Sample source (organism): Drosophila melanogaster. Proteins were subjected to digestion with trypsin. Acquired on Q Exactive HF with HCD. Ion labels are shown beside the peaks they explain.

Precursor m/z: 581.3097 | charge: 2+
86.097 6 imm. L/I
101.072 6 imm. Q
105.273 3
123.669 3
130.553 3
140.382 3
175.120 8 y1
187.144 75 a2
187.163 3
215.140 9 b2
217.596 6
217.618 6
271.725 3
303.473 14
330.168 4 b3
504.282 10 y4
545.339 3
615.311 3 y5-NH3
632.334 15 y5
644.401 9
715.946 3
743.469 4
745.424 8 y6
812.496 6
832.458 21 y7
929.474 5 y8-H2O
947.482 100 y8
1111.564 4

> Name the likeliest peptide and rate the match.
TIDSLQLTDR - secure

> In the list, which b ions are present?
b2 and b3.

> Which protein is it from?
1-Cys peroxiredoxin (Prx6c, Q9GPQ0), residues 158 to 167 (not unique: other genes encoding it, 2).